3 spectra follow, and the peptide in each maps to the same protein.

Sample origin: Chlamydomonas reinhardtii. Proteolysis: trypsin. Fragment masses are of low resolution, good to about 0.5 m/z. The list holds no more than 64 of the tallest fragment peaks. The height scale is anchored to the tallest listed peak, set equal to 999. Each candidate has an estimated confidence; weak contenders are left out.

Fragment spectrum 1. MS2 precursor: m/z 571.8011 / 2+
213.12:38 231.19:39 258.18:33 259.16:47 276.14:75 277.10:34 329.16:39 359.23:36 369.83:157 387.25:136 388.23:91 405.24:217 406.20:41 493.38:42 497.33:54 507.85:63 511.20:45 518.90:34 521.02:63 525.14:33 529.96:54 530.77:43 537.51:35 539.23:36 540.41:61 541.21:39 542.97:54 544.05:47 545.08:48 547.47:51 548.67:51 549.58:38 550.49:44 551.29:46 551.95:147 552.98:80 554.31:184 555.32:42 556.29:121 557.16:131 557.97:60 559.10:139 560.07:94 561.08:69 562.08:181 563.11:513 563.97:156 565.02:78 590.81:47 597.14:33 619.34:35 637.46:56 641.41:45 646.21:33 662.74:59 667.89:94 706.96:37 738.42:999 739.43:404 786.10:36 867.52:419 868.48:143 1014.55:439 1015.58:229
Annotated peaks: y3 +GPR = 329.16 | y5 +PA = 497.33 | y6 +G = 554.31 | y7 +S = 641.41 | y8 +P = 738.42 | y8++ = 369.83 | y9 +E = 867.52 | y10 +F = 1014.55 | y10++ = 507.85 | b2 +KF = 276.14 | b3 +E = 405.24 | b2-H2O = 258.18 | b2-NH3 = 259.16 | b3-H2O = 387.25 | parent-H2O++ = 563.11 | b3 isotope = 406.20 | y6 isotope = 555.32 | y8 isotope = 739.43 | y9 isotope = 868.48 | y10 isotope = 1015.58
Candidate: KFEPSGPAGPR (99%)

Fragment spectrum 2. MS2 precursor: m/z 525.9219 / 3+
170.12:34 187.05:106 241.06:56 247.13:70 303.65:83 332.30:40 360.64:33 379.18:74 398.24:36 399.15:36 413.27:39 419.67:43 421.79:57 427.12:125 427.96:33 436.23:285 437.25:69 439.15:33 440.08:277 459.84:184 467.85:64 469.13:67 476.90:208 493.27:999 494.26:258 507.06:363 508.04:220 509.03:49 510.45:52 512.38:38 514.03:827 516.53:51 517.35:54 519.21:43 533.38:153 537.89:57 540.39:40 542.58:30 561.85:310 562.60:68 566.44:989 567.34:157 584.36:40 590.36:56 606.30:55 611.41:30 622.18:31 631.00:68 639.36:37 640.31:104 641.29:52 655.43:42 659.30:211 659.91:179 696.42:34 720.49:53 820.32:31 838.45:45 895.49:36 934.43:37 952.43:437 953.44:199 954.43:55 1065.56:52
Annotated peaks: y3 +GFR = 379.18 | y4 +G = 436.23 | y5 +G = 493.27 | y6 +L = 606.30 | y6++ = 303.65 | y8 +GG = 720.49 | y8++ = 360.64 | y10++ +PT = 459.84 | y11++ +R = 537.89 | y12++ +G = 566.44 | y13++ +E = 631.00 | y14++ +G = 659.30 | y14+++ = 440.08 | b2-H2O = 241.06 | b4-H2O = 427.12 | b6-H2O = 640.31 | b10-H2O = 952.43 | b10-H2O++ = 476.90 | b11-H2O++ = 533.38 | b12-H2O++ = 561.85 | b4-H2O isotope = 427.96 | y4 isotope = 437.25 | y5 isotope = 494.26 | b10-H2O isotope = 953.44
Candidate: EEGEGRPTGGLGGGFR (99%)

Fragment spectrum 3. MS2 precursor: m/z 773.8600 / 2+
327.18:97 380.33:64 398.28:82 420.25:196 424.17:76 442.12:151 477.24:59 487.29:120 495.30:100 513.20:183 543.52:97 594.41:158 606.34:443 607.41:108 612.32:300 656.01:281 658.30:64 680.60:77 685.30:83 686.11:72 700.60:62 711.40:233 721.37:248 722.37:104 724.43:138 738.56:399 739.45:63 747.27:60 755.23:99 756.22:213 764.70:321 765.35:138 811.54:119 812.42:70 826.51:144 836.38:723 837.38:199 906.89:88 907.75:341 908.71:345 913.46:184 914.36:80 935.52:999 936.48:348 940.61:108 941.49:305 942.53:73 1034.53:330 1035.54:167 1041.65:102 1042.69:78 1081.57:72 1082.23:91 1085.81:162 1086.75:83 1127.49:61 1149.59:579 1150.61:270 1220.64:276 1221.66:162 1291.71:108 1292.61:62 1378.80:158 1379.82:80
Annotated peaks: y4 = 420.25 | y5 +W = 606.34 | y6 +D = 721.37 | y7 +D = 836.38 | y8 +V = 935.52 | y9 +V = 1034.53 | y10 +D = 1149.59 | y11 +A = 1220.64 | y12 +A = 1291.71 | y13 +S = 1378.80 | y14++ +P = 738.56 | b4 = 327.18 | b5 +A = 398.28 | b6 +D = 513.20 | b7 +V = 612.32 | b8 +V = 711.40 | b9 +D = 826.51 | b10 +D = 941.49 | b11 +W = 1127.49 | b5-H2O = 380.33 | b6-H2O = 495.30 | b7-H2O = 594.41 | a10 = 913.46 | parent-H2O++ = 764.70 | y5 isotope = 607.41 | y6 isotope = 722.37 | y7 isotope = 837.38 | y8 isotope = 936.48 | b10 isotope = 942.53 | y9 isotope = 1035.54 | y10 isotope = 1150.61 | y11 isotope = 1221.66 | y12 isotope = 1292.61 | y13 isotope = 1379.82
Candidate: APSAADVVDDWGSTR (99%)

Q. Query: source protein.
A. Uncharacterized protein (CHLRE_16g688050v5, A0A2K3CUK8).

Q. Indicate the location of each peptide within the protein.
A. EEGEGRPTGGLGGGFR (84-99), APSAADVVDDWGSTR (183-197), KFEPSGPAGPR (198-208).

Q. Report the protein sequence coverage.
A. 42 of 503 residues covered (8%).